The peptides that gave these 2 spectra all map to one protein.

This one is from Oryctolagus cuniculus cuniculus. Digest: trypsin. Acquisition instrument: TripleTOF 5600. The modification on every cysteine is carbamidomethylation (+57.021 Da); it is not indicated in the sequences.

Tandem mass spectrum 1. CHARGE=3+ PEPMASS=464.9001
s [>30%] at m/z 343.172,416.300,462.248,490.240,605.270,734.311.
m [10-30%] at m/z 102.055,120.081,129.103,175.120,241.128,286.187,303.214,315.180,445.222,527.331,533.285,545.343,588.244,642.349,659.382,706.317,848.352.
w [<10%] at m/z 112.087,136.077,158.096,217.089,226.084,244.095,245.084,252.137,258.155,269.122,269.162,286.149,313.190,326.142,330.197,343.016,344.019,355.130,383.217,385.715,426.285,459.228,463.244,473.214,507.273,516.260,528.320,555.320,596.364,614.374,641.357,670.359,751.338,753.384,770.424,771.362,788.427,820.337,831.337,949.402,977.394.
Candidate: REGFDENEIKR
Conf.: 99%
Ion assignments: 605.270 b(5) | 490.240 b(4) | 416.300 y(3) | 462.248 a(4) | 343.172 b(3) | 734.311 b(6) | 659.382 y(5) | 303.214 y(2) | 545.343 y(4) | 588.244 b(5)-NH3 | 175.120 y(1) | 120.081 imm(F) | 527.331 y(4)-H2O | 102.055 imm(E) | 706.317 a(6) | 848.352 b(7) | 286.187 y(2)-NH3 | 642.349 y(5)-NH3 | 315.180 a(3) | 269.122 b(2)-NH3 | 286.149 b(2) | 977.394 b(8) | 326.142 b(3)-NH3 | 112.087 imm(R-NH3) | 770.424 y(6)-H2O | 473.214 b(4)-NH3 | 788.427 y(6) | 244.095 EN internal | 459.228 precursor-NH3 3+ | 831.337 b(7)-NH3 | 226.084 EN-H2O internal | 949.402 a(8) | 330.197 y(5) 2+ | 528.320 y(4)-NH3 | 258.155 a(2) | 385.715 y(6)-H2O 2+

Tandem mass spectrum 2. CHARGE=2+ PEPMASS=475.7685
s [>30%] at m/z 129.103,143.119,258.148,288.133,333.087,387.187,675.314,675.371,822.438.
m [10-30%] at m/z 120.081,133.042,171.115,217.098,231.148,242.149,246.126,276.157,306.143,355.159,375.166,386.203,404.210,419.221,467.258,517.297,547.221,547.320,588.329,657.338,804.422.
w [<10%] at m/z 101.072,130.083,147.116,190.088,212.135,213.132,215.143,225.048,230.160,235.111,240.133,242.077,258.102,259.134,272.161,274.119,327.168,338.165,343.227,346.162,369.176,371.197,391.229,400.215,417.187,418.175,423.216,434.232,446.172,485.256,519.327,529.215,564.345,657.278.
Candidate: KFSALQEK
Conf.: 99%
Ion assignments: 822.438 y(7) | 675.371 b(6) | 387.187 y(3)-NH3 | 258.148 y(2)-H2O | 288.133 FSA-H2O internal | 467.258 precursor-NH3 2+ | 386.203 y(3)-H2O | 276.157 y(2) | 517.297 y(4) | 306.143 FSA internal | 120.081 imm(F) | 547.320 b(5) | 404.210 y(3) | 588.329 y(5) | 804.422 b(7) | 400.215 SALQ internal | 272.161 SAL internal | 519.327 a(5) | 101.072 imm(Q) | 130.083 y(1)-NH3 | 434.232 b(4)

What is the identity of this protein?
Polycystin-2-like protein 2 (PKD2L2, A0A5F9D2S4).

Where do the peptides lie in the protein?
REGFDENEIKR (523-533), KFSALQEK (592-599).

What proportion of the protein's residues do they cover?
The sequence coverage is 19 of 599 residues, equal to 3%.